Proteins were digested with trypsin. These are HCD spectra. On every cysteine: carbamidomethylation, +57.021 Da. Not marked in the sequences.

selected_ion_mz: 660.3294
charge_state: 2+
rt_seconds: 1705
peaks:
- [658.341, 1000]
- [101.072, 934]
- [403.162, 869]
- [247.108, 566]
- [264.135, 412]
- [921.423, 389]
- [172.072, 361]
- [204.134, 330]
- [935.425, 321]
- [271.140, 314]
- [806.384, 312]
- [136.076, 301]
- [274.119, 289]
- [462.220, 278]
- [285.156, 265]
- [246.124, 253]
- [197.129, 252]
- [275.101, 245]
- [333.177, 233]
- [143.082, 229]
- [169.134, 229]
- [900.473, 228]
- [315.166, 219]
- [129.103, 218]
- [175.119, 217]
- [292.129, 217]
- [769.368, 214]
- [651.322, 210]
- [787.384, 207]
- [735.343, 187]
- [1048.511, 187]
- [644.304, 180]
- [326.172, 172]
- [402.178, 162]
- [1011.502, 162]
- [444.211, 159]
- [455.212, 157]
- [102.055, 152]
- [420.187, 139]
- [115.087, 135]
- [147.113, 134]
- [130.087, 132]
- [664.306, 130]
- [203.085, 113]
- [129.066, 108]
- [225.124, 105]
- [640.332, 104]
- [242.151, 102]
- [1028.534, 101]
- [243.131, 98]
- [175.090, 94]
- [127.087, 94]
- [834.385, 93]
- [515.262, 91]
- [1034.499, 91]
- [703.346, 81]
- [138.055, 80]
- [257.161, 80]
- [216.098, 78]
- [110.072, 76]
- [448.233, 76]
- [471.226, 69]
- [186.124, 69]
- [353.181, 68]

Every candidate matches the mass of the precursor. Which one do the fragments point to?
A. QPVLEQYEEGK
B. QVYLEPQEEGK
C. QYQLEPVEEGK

Candidate C. b and y ions matched in the spectrum: 4 for A, 4 for B and 10 for C.

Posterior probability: 0.99
Fragment ions: 101.072 a1, 102.055 immonium E, 129.103 y1-H2O, 130.087 y1-NH3, 136.076 immonium Y, 147.113 y1, 169.134 PV-CO internal, 186.124 y2-H2O, 197.129 PV internal, 204.134 y2, 242.151 QL internal, 264.135 a2, 274.119 b2-H2O, 275.101 b2-NH3, 292.129 b2, 315.166 y3-H2O, 326.172 EPV internal, 333.177 y3, 402.178 b3-H2O, 403.162 b3-NH3, 420.187 b3, 444.211 y4-H2O, 455.212 EPVE internal, 462.220 y4, 515.262 b4-H2O, 640.332 y6-H2O, 644.304 b5-H2O, 651.322 parent-H2O++, 658.341 y6, 769.368 y7-H2O, 787.384 y7, 900.473 y8, 1011.502 y9-NH3, 1028.534 y9
Looks chimeric with: AAQLEAASEAAMR, 2+, precursor 659.83. Ions: 143.082 b2, 175.119 y1, 271.140 b3, 448.233 y4, 664.306 y6, 735.343 y7, 806.384 y8, 935.425 y9, 1048.511 y10